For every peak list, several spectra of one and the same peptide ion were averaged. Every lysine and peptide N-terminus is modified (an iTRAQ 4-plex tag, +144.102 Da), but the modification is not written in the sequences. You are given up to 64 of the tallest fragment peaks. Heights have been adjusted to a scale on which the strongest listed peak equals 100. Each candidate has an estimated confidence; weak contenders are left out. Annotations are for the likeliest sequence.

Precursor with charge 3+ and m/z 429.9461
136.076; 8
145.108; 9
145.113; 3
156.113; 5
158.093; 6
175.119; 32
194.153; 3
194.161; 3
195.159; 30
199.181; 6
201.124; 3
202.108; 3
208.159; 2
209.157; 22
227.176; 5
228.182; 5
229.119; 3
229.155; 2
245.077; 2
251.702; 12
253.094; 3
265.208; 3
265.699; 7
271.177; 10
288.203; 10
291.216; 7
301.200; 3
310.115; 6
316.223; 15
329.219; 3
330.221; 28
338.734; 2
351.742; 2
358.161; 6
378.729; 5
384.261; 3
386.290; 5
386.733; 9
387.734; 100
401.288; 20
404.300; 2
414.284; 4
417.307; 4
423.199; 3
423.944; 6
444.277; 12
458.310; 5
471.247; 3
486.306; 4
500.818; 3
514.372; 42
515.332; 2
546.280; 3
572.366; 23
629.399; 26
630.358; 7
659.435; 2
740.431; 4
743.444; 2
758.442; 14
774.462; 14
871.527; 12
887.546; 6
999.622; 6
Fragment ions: 175.119 y1 +R, 288.203 y2 +I, 401.288 y3 +I, 514.372 y4 +I, 629.399 y5 +D, 758.442 y6 +E, 871.527 y7 +I, 417.307 b1 +K, 209.157 b1^2, 265.699 b2^2 +I, 659.435 b3 +E, 330.221 b3^2, 774.462 b4 +D, 387.734 b4^2, 887.546 b5 +I, 444.277 b5^2, 500.818 b6^2 +I, 158.093 y1-NH3, 271.177 y2-NH3, 384.261 y3-NH3, 740.431 y6-H2O, 378.729 b4-H2O^2, 423.944 p-H2O^3, 199.181 II-CO internal, 201.124 DI-CO internal, 227.176 II internal, 229.119 DI internal, 245.077 ED internal, 358.161 IED internal, 471.247 IEDI internal, 145.108 intact tag
Possible sequences: {"KIEDIIIR": "secure, 99%"}
PTMs: only the fixed ones
Formula: C53[13C]6H106N14[15N]2O15
Calculated mass: 1286.8166 Da
Bonds covered: 7 of 7
Residues the ladder does not order: none

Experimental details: Organism: Plasmodium falciparum. Precursors were fragmented using HCD.